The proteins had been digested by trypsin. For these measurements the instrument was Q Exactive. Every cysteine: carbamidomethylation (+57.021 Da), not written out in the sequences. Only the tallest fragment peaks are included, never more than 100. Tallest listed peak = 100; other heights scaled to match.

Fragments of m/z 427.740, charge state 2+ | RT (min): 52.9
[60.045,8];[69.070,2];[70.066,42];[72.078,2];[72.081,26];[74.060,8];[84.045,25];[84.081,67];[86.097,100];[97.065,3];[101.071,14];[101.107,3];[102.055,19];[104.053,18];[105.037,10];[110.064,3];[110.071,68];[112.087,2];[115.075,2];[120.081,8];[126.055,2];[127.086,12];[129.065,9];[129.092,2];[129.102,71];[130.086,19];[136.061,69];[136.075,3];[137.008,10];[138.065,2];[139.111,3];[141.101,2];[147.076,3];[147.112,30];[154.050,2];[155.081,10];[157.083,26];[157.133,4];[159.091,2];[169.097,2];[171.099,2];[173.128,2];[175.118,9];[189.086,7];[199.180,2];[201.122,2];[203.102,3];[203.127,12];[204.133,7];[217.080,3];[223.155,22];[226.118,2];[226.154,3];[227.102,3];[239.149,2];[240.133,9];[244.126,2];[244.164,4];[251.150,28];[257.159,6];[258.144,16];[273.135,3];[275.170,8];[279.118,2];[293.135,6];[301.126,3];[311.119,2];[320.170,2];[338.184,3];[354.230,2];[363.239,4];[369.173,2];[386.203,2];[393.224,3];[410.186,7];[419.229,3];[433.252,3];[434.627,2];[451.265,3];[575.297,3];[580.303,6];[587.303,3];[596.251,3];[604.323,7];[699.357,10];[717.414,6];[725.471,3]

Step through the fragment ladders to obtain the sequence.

The precursor's neutral mass is 853.465 Da, given m/z 427.740 and charge 2+.

y ladder, read from the C-terminal end, beginning with water plus a proton (19.018):
y1 147.112: +128.094 = K
y2 275.170: +128.058 = Q
y ion 604.323: +329.153 = a stretch that the mass alone does not identify
y ion 717.414: +113.091 = L/I
MH+ - last y ion: 137.06 = H

Beginning at a proton (1.007), read the b ions from the N-terminus:
b2 251.150: +250.143 = tentatively H + L/I, order unknown
b3 338.184: +87.034 = S
b4 451.265: +113.081 = L/I
b5 580.303: +129.038 = E
Spacing between the final b ion and MH+ minus water: 256.16 = tentatively K + Q, order unknown

The matching sequence is HLSLEQK, which has a calculated mass of 853.466 Da. The ladders do not distinguish L from I.

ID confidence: very strong
Ions assigned: 86.097 [imm(L/I)], 129.102 [y1-18], 110.071 [imm(H)], 84.081 [imm(K-17)], 147.112 [y1], 251.150 [b2], 84.045 [imm(E-18)], 223.155 [a2], 102.055 [imm(E)], 130.086 [y1-17], 258.144 [y2-17], 101.071 [imm(Q)], 275.170 [y2], 60.045 [imm(S)], 604.323 [y5], 580.303 [b5], 257.159 [y2-18], 717.414 [y6], 451.265 [b4], 433.252 [b4-18], 419.229 [precursor-17^2], 101.107 [imm(K)], 338.184 [b3], 587.303 [y5-17], 320.170 [b3-18], 386.203 [y3-18]